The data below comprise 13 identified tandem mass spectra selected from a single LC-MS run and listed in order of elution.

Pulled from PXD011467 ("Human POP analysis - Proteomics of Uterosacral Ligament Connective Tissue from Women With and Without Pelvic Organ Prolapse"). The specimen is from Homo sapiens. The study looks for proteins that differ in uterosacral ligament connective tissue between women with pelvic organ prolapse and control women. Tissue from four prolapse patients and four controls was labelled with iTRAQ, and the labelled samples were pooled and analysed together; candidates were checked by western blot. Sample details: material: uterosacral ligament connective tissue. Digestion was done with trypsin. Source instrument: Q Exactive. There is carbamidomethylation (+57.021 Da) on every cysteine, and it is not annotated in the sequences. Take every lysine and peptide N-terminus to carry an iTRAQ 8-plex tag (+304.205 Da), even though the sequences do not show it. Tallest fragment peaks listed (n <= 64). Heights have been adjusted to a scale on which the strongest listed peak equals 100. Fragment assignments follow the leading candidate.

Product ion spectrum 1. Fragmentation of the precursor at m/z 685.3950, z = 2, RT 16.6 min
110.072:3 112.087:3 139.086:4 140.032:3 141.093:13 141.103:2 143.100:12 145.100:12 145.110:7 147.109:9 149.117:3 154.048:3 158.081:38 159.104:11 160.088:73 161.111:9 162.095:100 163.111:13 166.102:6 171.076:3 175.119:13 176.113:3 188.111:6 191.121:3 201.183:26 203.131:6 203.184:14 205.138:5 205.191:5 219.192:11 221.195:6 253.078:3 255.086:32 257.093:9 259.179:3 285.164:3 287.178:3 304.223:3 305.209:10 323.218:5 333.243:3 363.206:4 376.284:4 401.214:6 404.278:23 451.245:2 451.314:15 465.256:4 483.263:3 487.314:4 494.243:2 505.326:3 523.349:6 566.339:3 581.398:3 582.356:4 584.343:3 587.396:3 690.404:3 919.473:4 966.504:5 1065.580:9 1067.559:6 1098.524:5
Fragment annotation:
451.314 → y1 +K
566.339 → y2 +D
966.504 → y6
404.278 → b1 +V
505.326 → b2 +T
690.404 → b4 +AN
919.473 → b6 +ND
487.314 → b2-H2O
376.284 → a1
305.209 → tag ion
Proposed peptides:
* VTANNDK, probability 90%

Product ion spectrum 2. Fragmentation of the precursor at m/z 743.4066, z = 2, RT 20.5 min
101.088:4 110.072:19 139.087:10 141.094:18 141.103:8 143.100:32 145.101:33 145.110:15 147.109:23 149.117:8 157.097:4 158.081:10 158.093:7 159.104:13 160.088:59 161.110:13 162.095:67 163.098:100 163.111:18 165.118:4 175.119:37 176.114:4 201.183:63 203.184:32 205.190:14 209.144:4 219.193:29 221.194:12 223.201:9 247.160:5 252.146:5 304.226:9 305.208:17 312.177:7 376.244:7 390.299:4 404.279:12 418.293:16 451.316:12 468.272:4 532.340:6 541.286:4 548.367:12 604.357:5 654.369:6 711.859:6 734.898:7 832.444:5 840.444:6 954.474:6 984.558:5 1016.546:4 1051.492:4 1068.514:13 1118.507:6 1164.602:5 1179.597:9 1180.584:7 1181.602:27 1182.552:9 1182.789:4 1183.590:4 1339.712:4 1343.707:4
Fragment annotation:
175.119 → y1 +R
312.177 → y2 +H
541.286 → y4 +TQ
654.369 → y5 +I
840.444 → y7 +GE
954.474 → y8 +N
1068.514 → y9 +N
418.293 → b1 +L
532.340 → b2 +N
832.444 → b5 +NGE
158.093 → y1-NH3
1051.492 → y9-NH3
390.299 → a1
734.898 → p-NH3^2
110.072 → immonium H
Proposed peptides:
* LNNGEITQHR, probability 99%

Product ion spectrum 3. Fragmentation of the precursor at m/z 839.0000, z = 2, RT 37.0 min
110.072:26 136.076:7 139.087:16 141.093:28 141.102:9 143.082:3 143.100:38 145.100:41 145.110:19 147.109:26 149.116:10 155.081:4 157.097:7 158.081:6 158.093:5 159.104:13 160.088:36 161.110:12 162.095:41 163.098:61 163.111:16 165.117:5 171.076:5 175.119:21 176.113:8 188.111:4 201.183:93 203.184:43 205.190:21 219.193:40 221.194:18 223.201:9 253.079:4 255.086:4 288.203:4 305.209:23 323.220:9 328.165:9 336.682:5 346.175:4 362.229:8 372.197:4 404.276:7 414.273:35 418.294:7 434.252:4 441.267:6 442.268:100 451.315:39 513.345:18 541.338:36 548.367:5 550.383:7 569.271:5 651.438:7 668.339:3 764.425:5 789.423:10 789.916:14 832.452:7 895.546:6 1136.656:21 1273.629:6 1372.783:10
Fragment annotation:
451.315 → y1 +K
550.383 → y2 +V
895.546 → y5 +PFT
1136.656 → y8 +PGS
442.268 → b1 +H
541.338 → b2 +V
764.425 → b5-H2O
414.273 → a1
513.345 → a2
328.165 → int. PFT-H2O
346.175 → int. PFT
110.072 → immonium H
305.209 → tag ion
Proposed peptides:
* HVPGSPFTVK, probability 99%

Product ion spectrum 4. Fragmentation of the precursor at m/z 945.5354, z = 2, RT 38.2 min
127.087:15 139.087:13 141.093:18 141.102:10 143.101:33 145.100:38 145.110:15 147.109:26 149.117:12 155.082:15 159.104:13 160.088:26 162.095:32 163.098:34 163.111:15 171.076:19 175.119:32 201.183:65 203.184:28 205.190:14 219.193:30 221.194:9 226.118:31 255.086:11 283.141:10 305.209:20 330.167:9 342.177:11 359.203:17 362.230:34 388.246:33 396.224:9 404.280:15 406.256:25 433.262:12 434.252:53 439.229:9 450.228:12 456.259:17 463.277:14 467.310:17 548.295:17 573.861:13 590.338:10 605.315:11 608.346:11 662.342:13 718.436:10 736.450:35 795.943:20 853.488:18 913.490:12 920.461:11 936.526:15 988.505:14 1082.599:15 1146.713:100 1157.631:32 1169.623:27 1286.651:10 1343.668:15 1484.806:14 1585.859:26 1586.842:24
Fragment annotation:
175.119 → y1 +R
359.203 → y3 +PS
853.488 → y9
1082.599 → y12 +GTA
1169.623 → y13 +S
1484.806 → y16 +TTL
406.256 → b1 +T
608.346 → b3 +TT
342.177 → y3-NH3
590.338 → b3-H2O
936.526 → p-H2O^2
Proposed peptides:
* TTTLSGTAPAAGVVPSR, probability 90%

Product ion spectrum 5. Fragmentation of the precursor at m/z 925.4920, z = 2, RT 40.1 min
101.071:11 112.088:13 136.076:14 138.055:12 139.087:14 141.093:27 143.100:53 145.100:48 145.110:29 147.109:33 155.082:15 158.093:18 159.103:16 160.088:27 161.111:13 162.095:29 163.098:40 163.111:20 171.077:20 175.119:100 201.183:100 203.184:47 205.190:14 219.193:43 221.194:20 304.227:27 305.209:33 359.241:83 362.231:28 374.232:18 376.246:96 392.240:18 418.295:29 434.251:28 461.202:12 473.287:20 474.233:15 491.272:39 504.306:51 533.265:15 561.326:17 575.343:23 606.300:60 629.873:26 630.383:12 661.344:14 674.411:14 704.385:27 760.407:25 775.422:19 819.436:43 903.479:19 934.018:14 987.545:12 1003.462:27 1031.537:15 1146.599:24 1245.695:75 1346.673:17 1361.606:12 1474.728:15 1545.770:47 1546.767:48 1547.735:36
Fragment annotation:
175.119 → y1 +R
359.241 → y3 +AL
819.436 → y7
1146.599 → y10 +AQQ
1346.673 → y12 +AE
1474.728 → y13 +Q
376.246 → b1 +A
504.306 → b2 +Q
575.343 → b3 +A
704.385 → b4 +E
775.422 → b5 +A
903.479 → b6 +Q
1031.537 → b7 +Q
158.093 → y1-NH3
1545.770 → b12-NH3
461.202 → int. PTFD
474.233 → int. QPTF
101.071 → immonium Q
112.088 → immonium R-NH3
305.209 → tag ion
1546.767 → b12-NH3 iso1
Proposed peptides:
* AQAEAQQPTFDALR, probability 99%

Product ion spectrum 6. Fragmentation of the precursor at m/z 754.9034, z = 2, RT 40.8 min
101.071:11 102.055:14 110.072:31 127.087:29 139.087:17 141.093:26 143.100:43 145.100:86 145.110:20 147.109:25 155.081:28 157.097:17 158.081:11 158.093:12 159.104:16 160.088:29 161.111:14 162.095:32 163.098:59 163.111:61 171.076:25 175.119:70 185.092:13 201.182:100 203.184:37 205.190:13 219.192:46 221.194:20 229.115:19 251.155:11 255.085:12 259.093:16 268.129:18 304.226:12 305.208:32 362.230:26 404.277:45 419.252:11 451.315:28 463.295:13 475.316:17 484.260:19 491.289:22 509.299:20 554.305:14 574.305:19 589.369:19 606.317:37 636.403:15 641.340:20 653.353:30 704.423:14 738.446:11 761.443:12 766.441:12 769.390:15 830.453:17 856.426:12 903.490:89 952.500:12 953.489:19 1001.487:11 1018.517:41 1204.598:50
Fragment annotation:
175.119 → y1 +R
589.369 → y5
903.490 → y8 +GQE
1018.517 → y9 +D
491.289 → b1 +W
606.317 → b2 +D
158.093 → y1-NH3
1001.487 → y9-NH3
463.295 → a1
101.071 → immonium Q
102.055 → immonium E
Proposed peptides:
* WDGQETTLVR, probability 90%

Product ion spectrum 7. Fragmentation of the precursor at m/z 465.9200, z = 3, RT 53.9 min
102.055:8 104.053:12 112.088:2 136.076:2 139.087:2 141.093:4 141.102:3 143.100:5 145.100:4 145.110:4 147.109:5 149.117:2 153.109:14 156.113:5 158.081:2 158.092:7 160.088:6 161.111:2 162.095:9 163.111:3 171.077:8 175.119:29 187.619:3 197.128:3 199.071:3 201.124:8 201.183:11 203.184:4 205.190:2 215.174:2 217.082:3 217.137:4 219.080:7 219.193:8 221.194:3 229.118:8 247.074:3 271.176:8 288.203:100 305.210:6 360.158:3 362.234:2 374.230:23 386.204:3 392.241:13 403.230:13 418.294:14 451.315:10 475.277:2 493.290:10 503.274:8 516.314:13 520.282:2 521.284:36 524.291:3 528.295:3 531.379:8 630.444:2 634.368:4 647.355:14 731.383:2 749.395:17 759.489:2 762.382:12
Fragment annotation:
175.119 → y1 +R
288.203 → y2 +I
403.230 → y3 +D
516.314 → y4 +L
647.355 → y5 +M
762.382 → y6 +D
392.241 → b1 +S
521.284 → b2 +E
634.368 → b3 +L
749.395 → b4 +D
158.092 → y1-NH3
271.176 → y2-NH3
386.204 → y3-NH3
503.274 → b2-H2O
731.383 → b4-H2O
493.290 → a2
201.124 → int. LD-CO
219.080 → int. DM-CO
229.118 → int. LD
247.074 → int. DM
360.158 → int. LDM
102.055 → immonium E
104.053 → immonium M
112.088 → immonium R-NH3
Proposed peptides:
* SELDMLDIR, probability 99%

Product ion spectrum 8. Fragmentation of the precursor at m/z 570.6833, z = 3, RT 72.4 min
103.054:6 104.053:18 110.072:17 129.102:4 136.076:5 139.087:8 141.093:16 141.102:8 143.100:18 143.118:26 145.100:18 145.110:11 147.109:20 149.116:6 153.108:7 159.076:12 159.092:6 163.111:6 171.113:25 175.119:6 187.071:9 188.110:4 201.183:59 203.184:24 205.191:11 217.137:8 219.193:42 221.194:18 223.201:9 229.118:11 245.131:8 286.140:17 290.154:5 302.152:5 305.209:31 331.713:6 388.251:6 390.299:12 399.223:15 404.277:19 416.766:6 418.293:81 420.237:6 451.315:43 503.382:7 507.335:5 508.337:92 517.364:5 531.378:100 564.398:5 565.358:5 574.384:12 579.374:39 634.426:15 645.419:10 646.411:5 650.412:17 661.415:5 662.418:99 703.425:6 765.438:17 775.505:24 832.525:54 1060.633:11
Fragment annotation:
451.315 → y1 +K
508.337 → y2 +G
579.374 → y3 +A
650.412 → y4 +A
765.438 → y5 +D
418.293 → b1 +I
531.378 → b2 +L
662.418 → b3 +M
775.505 → b4 +L
832.525 → b5 +G
1060.633 → b7 +LD
390.299 → a1
503.382 → a2
634.426 → a3
143.118 → int. LG-CO
159.076 → int. DA-CO
171.113 → int. LG
187.071 → int. DA
217.137 → int. LM-CO
229.118 → int. LD
245.131 → int. LM
286.140 → int. GLD
302.152 → int. MLG
399.223 → int. LGLD
104.053 → immonium M
305.209 → tag ion
Proposed peptides:
* ILMLGLDAAGK, probability 99%

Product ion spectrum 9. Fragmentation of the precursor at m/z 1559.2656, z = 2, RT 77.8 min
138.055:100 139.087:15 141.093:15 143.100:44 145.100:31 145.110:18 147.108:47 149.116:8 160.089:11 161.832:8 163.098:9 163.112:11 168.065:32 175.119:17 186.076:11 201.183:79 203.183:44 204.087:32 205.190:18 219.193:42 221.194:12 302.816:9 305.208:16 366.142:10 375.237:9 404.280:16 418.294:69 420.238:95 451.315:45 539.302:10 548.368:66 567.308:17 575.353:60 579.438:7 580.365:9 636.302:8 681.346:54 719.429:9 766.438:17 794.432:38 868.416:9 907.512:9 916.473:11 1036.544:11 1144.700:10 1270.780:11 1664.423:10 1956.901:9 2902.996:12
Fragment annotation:
175.119 → y1 +R
375.237 → y3 +IS
575.353 → y5 +SL
916.473 → y8 +PED
420.238 → b1 +D
567.308 → b2 +F
681.346 → b3 +N
794.432 → b4 +L
907.512 → b5 +L
1036.544 → b6 +E
766.438 → a4
Proposed peptides:
* DFNLLEQTETLGVGYGCPEDSLISR, probability 90%

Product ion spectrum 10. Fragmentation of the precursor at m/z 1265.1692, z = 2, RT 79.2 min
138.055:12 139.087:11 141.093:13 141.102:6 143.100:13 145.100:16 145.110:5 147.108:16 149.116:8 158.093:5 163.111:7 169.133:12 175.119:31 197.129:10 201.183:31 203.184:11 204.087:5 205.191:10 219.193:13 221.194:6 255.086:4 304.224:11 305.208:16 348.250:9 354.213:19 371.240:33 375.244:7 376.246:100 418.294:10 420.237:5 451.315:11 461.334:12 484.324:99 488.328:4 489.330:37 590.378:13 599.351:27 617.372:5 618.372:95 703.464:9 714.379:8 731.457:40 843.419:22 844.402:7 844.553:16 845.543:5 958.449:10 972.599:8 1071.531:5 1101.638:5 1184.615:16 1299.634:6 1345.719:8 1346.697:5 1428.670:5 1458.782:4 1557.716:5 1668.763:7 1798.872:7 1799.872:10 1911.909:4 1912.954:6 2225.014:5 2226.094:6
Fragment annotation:
175.119 → y1 +R
371.240 → y3 +PV
484.324 → y4 +I
599.351 → y5 +D
714.379 → y6 +D
843.419 → y7 +E
958.449 → y8 +D
1071.531 → y9 +I
1184.615 → y10 +L
1299.634 → y11 +D
1428.670 → y12 +E
1557.716 → y13 +E
1798.872 → y15 +LQ
376.246 → b1 +A
489.330 → b2 +L
618.372 → b3 +E
731.457 → b4 +I
844.553 → b5 +L
972.599 → b6 +Q
1101.638 → b7 +E
1345.719 → b9 +ED
1458.782 → b10 +L
158.093 → y1-NH3
354.213 → y3-NH3
1668.763 → y14-NH3
1912.954 → b14-H2O
348.250 → a1
461.334 → a2
590.378 → a3
703.464 → a4
169.133 → int. PV-CO
197.129 → int. PV
1799.872 → y15 iso1
Proposed peptides:
* ALEILQEEDLIDEDDIPVR, probability 99%

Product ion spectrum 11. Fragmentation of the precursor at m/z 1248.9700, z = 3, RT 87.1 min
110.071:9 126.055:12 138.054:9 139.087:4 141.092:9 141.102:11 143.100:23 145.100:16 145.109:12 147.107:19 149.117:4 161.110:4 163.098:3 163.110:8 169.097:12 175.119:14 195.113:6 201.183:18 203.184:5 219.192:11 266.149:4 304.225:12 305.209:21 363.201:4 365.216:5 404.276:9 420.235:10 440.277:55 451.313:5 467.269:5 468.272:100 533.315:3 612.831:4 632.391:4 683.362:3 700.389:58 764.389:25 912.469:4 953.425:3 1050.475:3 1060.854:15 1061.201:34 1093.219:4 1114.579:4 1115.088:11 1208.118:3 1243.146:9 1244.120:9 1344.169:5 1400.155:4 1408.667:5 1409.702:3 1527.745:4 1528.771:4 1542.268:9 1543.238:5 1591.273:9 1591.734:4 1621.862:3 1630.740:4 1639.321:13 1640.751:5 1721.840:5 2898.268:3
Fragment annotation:
175.119 → y1 +R
700.389 → y6
912.469 → y8 +PD
612.831 → y11^2 +GVR
1527.745 → y14 +SSE
764.389 → y14^2
1114.579 → y20^2
1243.146 → y23^2 +AAD
1344.169 → y25^2 +SD
1542.268 → y29^2
1639.321 → y31^2 +PP
1093.219 → y31^3
468.272 → b1 +Y
683.362 → y6-NH3
1400.155 → y26-NH3^2
440.277 → a1
141.102 → int. PA-CO
169.097 → int. PA
195.113 → int. PP
266.149 → int. PPA
363.201 → int. PPPA
365.216 → int. PPAV
110.071 → immonium H
305.209 → tag ion
1115.088 → y20^2 iso1
Proposed peptides:
* YPPPAVESDAADIVFLIDSSEGVRPDGFAHIR, probability 90%

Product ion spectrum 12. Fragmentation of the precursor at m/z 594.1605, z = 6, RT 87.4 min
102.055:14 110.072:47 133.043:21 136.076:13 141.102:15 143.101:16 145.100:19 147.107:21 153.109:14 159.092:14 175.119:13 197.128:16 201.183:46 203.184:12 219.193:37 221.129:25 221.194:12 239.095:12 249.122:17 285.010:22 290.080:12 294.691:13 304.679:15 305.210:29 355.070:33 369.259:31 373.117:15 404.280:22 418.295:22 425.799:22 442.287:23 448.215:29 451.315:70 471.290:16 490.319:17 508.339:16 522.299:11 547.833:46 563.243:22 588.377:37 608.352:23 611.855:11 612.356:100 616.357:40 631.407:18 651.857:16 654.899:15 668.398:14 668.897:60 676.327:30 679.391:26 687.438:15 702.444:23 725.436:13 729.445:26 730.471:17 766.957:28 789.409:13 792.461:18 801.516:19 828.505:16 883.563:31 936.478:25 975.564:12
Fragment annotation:
451.315 → y1 +K
588.377 → y2 +H
294.691 → y2^2
687.438 → y3 +V
883.563 → y5 +PV
442.287 → y5^2
522.299 → y6^2 +C
651.857 → y9^2 +SAT
369.259 → b1^2 +K
425.799 → b2^2 +I
490.319 → b3^2 +E
547.833 → b4^2 +D
612.356 → b5^2 +E
668.897 → b6^2 +L
725.436 → b7^2 +I
766.957 → b8-H2O^2
102.055 → immonium E
110.072 → immonium H
133.043 → immonium C(cam)
305.210 → tag ion
Proposed peptides:
* KIEDELITFVCETASATCPVVHK, probability 99%

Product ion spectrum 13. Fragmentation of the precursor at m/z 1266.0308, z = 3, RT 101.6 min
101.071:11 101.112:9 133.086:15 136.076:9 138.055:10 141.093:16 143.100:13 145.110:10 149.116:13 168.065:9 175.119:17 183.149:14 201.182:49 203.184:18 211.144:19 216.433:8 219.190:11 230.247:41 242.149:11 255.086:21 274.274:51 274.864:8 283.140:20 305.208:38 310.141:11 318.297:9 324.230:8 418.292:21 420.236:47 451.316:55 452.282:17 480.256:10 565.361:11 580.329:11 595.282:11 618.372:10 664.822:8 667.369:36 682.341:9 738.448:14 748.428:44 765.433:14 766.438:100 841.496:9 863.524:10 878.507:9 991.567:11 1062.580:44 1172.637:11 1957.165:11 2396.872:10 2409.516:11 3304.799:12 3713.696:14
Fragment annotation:
451.316 → y1 +K
565.361 → y2 +N
863.524 → y5 +GQL
991.567 → y6 +Q
452.282 → b1 +F
580.329 → b2 +Q
667.369 → b3 +S
766.438 → b4 +V
1062.580 → b7 +PAQ
748.428 → b4-H2O
283.140 → int. QPG
324.230 → int. PLL
101.071 → immonium Q
136.076 → immonium Y
Proposed peptides:
* FQSVPAQPGQTSPLLQYFGILLDQGQLNK, probability 90%